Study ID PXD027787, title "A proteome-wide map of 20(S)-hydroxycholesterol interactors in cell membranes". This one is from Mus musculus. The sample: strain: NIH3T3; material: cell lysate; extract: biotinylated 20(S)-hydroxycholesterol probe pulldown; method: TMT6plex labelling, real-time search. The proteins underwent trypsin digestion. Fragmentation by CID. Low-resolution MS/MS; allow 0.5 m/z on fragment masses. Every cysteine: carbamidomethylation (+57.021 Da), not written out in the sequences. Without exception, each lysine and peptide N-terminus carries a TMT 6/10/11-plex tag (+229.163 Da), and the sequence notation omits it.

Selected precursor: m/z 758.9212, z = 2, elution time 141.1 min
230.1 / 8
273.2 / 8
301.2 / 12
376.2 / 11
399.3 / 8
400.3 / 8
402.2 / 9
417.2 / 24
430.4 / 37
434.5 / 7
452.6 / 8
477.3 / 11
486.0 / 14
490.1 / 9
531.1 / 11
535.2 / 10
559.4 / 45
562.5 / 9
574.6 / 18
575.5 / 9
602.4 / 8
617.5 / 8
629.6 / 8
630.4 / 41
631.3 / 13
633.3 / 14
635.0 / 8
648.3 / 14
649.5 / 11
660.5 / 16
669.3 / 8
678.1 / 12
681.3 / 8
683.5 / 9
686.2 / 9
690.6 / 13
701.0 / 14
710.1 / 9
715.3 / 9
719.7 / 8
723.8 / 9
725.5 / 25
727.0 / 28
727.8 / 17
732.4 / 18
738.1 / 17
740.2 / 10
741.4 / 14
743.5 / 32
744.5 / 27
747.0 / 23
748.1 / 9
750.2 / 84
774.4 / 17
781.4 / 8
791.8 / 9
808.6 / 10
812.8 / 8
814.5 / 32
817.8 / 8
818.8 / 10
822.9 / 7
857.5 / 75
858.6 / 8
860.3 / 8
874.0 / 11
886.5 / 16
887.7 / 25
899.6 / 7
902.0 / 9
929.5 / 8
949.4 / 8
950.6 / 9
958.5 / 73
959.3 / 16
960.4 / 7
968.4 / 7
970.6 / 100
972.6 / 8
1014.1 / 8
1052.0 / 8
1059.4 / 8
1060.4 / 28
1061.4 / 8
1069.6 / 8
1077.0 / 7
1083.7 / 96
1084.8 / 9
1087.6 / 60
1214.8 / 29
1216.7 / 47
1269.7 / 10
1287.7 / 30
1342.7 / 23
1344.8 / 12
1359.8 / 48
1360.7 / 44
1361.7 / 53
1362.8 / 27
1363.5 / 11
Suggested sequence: AEEALNLLMQR
ID confidence: 0.99
Calculated monoisotopic mass: 1515.8282 Da; Matched intensity: 48%; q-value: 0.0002; Protein: CD109 antigen (Cd109, Q8R422); Position in protein: 1106-1116; Taxon: Mus musculus; Residues whose order the peaks leave open: none
Ion assignments: 273.2 (a1) | 301.2 (b1) | 417.2 (y3-NH3) | 430.4 (b2) | 434.5 (y3) | 559.4 (b3) | 602.4 (a4) | 630.4 (b4) | 631.3 (b4 13C) | 660.5 (y5) | 725.5 (b5-H2O) | 743.5 (b5) | 750.2 (precursor-H2O++) | 774.4 (y6) | 857.5 (b6) | 858.6 (b6 13C) | 887.7 (y7) | 958.5 (y8) | 970.6 (b7) | 1069.6 (y9-H2O) | 1083.7 (b8) | 1084.8 (b8 13C) | 1087.6 (y9) | 1214.8 (b9) | 1216.7 (y10) | 1342.7 (b10)